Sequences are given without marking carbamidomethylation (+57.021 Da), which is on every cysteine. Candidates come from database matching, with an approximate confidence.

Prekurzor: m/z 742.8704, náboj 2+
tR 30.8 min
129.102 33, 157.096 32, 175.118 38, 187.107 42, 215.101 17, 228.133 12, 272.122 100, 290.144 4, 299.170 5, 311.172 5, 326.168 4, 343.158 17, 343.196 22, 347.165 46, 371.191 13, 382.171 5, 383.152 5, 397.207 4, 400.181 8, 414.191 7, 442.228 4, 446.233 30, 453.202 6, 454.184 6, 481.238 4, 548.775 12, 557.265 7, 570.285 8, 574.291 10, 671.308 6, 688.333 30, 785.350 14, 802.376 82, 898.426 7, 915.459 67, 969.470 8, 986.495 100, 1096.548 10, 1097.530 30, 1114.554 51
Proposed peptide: GVDVQALNNQVGDR, very high
Mods: none
Formula: C60H101N21O23
Mass error: -7.9 ppm
Share of listed intensity explained: 95%
Organism: Homo sapiens
Labelled peaks: a_2 (129.102) | b_2 (157.096) | y_1 (175.118) | int(VD-CO) (187.107) | int(VD) (215.101) | int(VQ) (228.133) | b_3 (272.122) | y_2 (290.144) | int(VQA) (299.170) | int(DVQ) (343.158) | a_4 (343.196) | y_3 (347.165) | b_4 (371.191) | int(QVGD) (400.181) | int(VDVQ) (442.228) | y_4 (446.233) | b_5-H2O (481.238) | y_10-H2O++ (548.775) | y_5-NH3 (557.265) | b_6 (570.285) | y_5 (574.291) | y_6-NH3 (671.308) | y_6 (688.333) | y_7-NH3 (785.350) | y_7 (802.376) | y_8-NH3 (898.426) | y_8 (915.459) | y_9-NH3 (969.470) | y_9 (986.495) | y_10-H2O (1096.548) | y_10-NH3 (1097.530) | y_10 (1114.554)

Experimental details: Sample: Homo sapiens. Fragmentation technique: HCD.